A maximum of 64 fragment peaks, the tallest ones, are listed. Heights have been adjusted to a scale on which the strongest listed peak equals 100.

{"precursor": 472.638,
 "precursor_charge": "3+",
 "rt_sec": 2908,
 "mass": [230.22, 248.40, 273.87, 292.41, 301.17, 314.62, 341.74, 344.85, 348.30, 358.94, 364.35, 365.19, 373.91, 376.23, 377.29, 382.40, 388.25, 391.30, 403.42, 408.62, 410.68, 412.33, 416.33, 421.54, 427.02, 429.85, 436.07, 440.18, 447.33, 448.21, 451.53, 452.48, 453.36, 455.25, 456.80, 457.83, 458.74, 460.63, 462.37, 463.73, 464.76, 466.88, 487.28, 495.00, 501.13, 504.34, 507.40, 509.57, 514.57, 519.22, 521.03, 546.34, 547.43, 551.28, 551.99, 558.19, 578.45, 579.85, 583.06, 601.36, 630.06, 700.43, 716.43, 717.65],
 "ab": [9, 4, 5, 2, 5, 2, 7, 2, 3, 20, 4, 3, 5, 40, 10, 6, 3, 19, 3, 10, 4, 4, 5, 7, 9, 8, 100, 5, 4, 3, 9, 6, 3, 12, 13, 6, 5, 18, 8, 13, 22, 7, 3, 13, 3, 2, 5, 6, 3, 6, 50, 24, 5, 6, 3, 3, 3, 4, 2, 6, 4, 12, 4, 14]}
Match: (tmt)-GNISVK(ac)AVK(tmt) (confidence 85%)
PTMs: a TMT 6/10/11-plex tag on the N-terminus, acetylation on K6 and a TMT 6/10/11-plex tag on K9 | Calculated mass: 1414.8913 Da | Intensity explained: 49% | Bonds covered: 4 of 8 | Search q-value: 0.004 | Source protein: Cyclin-dependent kinase 13 (CDK13, Q14004) | Position in protein: 627-635 | Protein's organism: Homo sapiens | Measured neutral mass: 1414.892 Da | Stretches of unproven order: G1-S4, A7-V8
Assigned peaks: y1+ 376.23, y3+ 546.34, y4+ 716.43, y4++ 358.94, y5++ 408.62, b4+ 601.36, b5+ 700.43, b6++ 436.07, b8++ 521.03, b6-H2O++ 427.02, b7-H2O++ 462.37, y1+ isotope 377.29, y3+ isotope 547.43

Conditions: The specimen is from Homo sapiens. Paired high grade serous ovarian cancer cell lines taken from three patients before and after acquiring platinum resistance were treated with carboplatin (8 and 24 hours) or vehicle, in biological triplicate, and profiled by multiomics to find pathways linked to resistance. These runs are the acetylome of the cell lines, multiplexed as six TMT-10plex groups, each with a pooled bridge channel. Sample conditions: material: cells; health: high grade serous ovarian cancer; extract: acetyl-lysine peptide enrichment (acetylome); multiplexed conditions: cell line pairs (platinum-sensitive and resistant), carboplatin 8 h, 24 h or vehicle, plus bridge channel. Enzyme: trypsin. The instrument in this experiment was Orbitrap Fusion; ions were fragmented by CID. Fragment masses are of low resolution, good to about 0.5 m/z.